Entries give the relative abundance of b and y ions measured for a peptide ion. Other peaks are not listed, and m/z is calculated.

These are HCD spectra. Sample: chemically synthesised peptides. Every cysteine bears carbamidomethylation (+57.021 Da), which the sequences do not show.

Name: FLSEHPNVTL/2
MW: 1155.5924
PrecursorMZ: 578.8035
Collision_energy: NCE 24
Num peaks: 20
132.102 25 y1
233.150 38 y2
261.160 39 b2
332.218 2 y3
348.192 3 b3
413.198 4 b7 2+
448.727 14 y8 2+
462.732 18 b8 2+
477.234 2 b4
505.269 2 y9 2+
513.256 50 b9 2+
543.314 12 y5
614.293 13 b5
680.373 3 y6
809.415 4 y7
825.389 10 b7
896.447 100 y8
924.457 82 b8
1009.531 9 y9
1025.505 35 b9

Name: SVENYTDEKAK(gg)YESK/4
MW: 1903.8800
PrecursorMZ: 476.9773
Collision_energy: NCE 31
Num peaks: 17
147.113 14 y1
187.108 41 b2
234.145 41 y2
316.150 9 b3
363.187 8 y3
430.193 20 b4
484.264 28 y7 2+
526.251 19 y4
548.785 43 y8 2+
593.257 16 b5
606.299 100 y9 2+
656.823 58 y10 2+
738.354 15 y11 2+
768.389 12 y5
795.376 3 y12 2+
839.426 25 y6
967.521 5 y7

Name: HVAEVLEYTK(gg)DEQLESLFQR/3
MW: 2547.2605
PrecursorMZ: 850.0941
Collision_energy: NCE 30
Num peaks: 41
175.119 20 y1
237.135 87 b2
303.178 17 y2
308.172 11 b3
325.187 2 b6 2+
389.708 2 b7 2+
437.214 24 b4
450.246 39 y3
471.240 3 b8 2+
521.764 3 b9 2+
536.283 40 b5
563.330 18 y4
642.833 3 b10 2+
649.367 37 b6
650.362 74 y5
700.346 7 b11 2+
753.881 12 y11 2+
764.868 4 b12 2+
778.409 58 b7
779.405 100 y6
804.405 11 y12 2+
828.897 6 b13 2+
885.439 5 b14 2+
885.936 13 y13 2+
892.489 66 y7
941.473 36 b8
949.960 3 b15 2+
950.458 5 y14 2+
993.476 3 b16 2+
1007.000 4 y15 2+
1020.547 38 y8
1042.520 19 b9
1056.534 3 y16 2+
1149.590 36 y9
1156.574 11 y18 2+
1206.108 2 y19 2+
1264.617 44 y10
1284.658 2 b10
1506.755 10 y11
1607.802 9 y12
1770.866 2 y13

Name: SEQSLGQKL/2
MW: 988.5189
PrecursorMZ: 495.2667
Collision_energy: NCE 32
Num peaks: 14
132.102 10 y1
217.082 100 b2
260.197 81 y2
279.684 4 y5 2+
345.140 27 b3
387.229 7 y7 2+
388.255 9 y3
432.173 20 b4
445.277 96 y4
545.257 4 b5
558.361 34 y5
645.393 95 y6
773.452 70 y7
902.494 5 y8

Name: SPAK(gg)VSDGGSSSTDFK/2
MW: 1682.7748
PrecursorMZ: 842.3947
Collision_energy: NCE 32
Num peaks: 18
147.113 10 y1
185.092 12 b2
256.129 17 b3
294.181 34 y2
409.208 10 y3
498.267 44 b4
510.256 11 y4
597.336 30 b5
684.320 15 y6
798.879 18 y15 2+
799.394 14 b7
828.373 12 y8
885.395 40 y9
1000.422 17 y10
1087.454 100 y11
1186.522 76 y12
1428.660 12 y13
1499.697 11 y14

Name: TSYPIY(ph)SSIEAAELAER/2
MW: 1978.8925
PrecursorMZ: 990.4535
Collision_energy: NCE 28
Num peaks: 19
175.119 5 y1
189.087 1 b2
304.162 1 y2
375.199 2 y3
449.203 2 b4
488.283 8 y4
617.325 6 y5
688.362 8 y6
759.400 11 y7
766.356 2 y13 2+
814.882 100 y14 2+
888.442 16 y8
896.414 16 y15 2+
1001.526 8 y9
1088.558 12 y10
1175.590 14 y11
1418.620 16 y12
1531.704 2 y13
1628.757 10 y14